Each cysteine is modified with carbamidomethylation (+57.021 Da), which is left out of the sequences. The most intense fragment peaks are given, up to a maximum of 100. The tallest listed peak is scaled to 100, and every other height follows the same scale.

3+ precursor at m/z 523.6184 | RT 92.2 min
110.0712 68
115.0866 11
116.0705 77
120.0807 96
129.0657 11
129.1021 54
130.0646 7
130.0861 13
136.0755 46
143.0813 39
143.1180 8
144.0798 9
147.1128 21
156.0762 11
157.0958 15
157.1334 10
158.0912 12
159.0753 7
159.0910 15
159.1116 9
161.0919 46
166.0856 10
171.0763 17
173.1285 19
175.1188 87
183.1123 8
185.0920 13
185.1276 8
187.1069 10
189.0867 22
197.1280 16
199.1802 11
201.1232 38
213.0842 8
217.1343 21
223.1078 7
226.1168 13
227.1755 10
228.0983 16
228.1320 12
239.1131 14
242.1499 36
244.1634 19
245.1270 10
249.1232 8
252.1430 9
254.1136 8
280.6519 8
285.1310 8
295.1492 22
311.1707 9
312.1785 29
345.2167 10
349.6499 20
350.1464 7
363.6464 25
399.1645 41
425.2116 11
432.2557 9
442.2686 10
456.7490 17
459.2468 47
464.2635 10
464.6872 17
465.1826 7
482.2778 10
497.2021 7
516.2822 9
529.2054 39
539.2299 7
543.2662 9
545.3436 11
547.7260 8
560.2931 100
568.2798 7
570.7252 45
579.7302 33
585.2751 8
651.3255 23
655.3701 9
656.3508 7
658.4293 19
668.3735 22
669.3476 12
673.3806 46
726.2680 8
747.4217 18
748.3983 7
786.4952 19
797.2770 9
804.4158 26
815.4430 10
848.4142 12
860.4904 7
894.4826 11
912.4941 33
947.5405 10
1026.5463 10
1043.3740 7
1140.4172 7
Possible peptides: {"STGALLNPFSVHTPK": 0.99}
Mods: none
Elemental formula: C71H113N19O21
Matched intensity: 28%
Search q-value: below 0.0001
Protein match: DNA polymerase alpha catalytic subunit (Pola1, P33609)
Position in protein: 192-206
Measured neutral mass: 1567.833 Da
Fragment ions:
ion	m/z
imm(F)	120.0807
imm(H)	110.0712
y1-H2O	129.1021
a2	161.0919
int. GAL	242.1499
y8	912.4941
y6	668.3735
b2	189.0867
y1	147.1128
y2	244.1634
b2-H2O	171.0763
y8++	456.7490
b3-H2O	228.0983
y1-NH3	130.0861
y8-H2O	894.4826
int. SVHT	425.2116
y9	1026.5463
y4-H2O	464.2635
y4	482.2778
y3	345.2167
y7	815.4430
Likely interfering peptide: PSQM(+15.99)EHAMETMMLTFHR (4+, m/z 523.98): y1 175.1188, b2 185.0920, y2 312.1785, y3 459.2468, y4 560.2931, y5 673.3806, y6 804.4158

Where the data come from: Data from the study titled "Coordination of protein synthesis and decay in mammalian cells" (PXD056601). Sample from Mus musculus. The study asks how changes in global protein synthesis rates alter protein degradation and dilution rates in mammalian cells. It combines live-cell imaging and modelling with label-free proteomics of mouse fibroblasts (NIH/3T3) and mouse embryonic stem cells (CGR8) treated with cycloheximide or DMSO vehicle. The protease here was trypsin. Instrument used: Orbitrap Exploris 480. Fragmentation used: HCD.